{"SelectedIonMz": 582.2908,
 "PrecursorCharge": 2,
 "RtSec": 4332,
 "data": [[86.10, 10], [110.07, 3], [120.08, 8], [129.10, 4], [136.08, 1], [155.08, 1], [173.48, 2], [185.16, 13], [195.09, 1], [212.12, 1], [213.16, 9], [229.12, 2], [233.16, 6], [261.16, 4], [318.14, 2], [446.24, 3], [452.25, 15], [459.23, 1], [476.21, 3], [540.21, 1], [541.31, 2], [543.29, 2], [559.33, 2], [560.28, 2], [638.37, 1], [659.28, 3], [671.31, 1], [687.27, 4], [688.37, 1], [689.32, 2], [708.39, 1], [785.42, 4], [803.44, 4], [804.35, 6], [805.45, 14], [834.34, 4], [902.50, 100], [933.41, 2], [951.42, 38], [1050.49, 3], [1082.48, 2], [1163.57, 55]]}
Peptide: IVFDETGHFV
Est. probability: 0.99
Modifications: none
Theoretical neutral mass: 1162.5659 Da
Protein: Peptidylprolyl isomerase domain and WD repeat-containing protein 1 (PPWD1, Q96BP3)
Location: 361-370
Species: Homo sapiens
Observed mass: 1162.567 Da
Residues the ladder does not order: G7-V10
Peak labels: y4 at 459.23 | y5 at 560.28 | y6 at 689.32 | y7 at 804.35 | y8 at 951.42 | y8^2 at 476.21 | y9 at 1050.49 | b2 at 213.16 | y6-H2O at 671.31 | y8-H2O at 933.41 | a2 at 185.16 | precursor at 1163.57 | L/I immonium at 86.10 | H immonium at 110.07 | F immonium at 120.08

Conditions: Organism: Homo sapiens. The sample: run type: fraction series; strain: SK-N-MC expressing HLA-A*02:01; material: cells; health: Ewing sarcoma; treatment: untreated; extract: HLA class I peptides (bb7.2 immunoprecipitation); fraction: 4. The analysis was done without digesting the sample with a protease. For these measurements the instrument was Orbitrap Fusion.